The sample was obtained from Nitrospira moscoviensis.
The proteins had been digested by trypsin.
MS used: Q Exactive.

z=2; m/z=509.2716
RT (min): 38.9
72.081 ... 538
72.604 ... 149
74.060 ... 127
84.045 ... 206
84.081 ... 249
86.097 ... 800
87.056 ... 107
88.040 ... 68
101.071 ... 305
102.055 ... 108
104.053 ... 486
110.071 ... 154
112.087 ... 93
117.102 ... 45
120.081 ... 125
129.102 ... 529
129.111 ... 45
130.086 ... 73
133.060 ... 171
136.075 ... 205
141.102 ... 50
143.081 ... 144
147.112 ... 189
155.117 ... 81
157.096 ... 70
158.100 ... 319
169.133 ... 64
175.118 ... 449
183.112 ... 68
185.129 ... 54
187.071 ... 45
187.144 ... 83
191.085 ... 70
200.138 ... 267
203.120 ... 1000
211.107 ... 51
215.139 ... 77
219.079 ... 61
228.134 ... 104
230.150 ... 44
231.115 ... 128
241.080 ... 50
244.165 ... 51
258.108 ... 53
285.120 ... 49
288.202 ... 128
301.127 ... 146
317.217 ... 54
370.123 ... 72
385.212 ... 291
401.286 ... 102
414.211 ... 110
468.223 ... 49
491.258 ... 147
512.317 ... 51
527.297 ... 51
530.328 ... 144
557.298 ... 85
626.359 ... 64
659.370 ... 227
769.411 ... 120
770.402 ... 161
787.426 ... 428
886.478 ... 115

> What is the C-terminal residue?
Arginine, written R.

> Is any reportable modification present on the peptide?
No modification to report.

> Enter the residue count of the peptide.
Its length is 8 residues.

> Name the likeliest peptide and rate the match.
MVQEELLR
Reliability: confident

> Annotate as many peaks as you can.
imm V: 72.081
imm E-18: 84.045
imm L/I: 86.097
imm Q: 101.071
imm E: 102.055
imm M: 104.053
imm R-17: 112.087
y1: 175.118
internal VQ-28: 200.138
a2: 203.120
internal VQ: 228.134
b2: 231.115
internal QE: 258.108
y2: 288.202
y6-18(2+): 385.212
y3: 401.286
y4-18: 512.317
y4: 530.328
y5: 659.370
y6-18: 769.411
y6-17: 770.402
y6: 787.426

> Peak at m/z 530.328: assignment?
Peak m/z 530.328 -> y4: the last 4 residues (ELLR), charge 1+.

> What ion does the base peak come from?
m/z 203.120: a2, the first 2 residues (MV), charge 1+, minus CO.

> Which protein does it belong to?
Ribonuclease VapC (vapC, A0A0K2GGQ0), residues 55 to 62.